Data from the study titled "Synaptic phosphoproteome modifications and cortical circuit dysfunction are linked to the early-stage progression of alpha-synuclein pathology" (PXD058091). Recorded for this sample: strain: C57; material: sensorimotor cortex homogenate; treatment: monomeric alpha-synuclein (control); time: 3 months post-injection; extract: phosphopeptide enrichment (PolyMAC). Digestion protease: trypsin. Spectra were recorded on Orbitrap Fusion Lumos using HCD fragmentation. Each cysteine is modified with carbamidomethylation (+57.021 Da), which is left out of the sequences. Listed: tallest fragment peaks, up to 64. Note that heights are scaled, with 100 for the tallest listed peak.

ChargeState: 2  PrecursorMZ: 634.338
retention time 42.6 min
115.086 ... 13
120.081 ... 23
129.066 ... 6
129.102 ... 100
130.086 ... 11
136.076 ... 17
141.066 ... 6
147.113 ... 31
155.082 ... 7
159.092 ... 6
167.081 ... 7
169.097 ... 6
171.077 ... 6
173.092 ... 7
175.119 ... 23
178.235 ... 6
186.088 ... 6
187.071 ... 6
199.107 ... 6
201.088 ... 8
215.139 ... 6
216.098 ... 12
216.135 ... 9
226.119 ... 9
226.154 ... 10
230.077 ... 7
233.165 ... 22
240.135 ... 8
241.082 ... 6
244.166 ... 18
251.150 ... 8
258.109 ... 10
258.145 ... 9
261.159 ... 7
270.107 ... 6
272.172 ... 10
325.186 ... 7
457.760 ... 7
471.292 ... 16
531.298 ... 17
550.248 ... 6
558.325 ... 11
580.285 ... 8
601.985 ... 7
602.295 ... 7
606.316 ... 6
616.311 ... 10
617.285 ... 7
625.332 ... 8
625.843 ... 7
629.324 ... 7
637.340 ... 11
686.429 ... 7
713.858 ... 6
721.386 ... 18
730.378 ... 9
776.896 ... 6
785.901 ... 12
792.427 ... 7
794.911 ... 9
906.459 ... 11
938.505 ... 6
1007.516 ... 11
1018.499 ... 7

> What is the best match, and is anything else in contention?
FLTNAYSPVQK
Certainty: 0.99

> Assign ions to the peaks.
120.08 F immonium
129.10 y1-H2O
130.09 y1-NH3
136.08 Y immonium
147.11 y1
233.17 a2
258.15 y2-NH3
261.16 b2
325.19 internal PVQ
471.29 y4
558.33 y5
625.33 prec-H2O^2
721.39 y6
792.43 y7
906.46 y8
1007.52 y9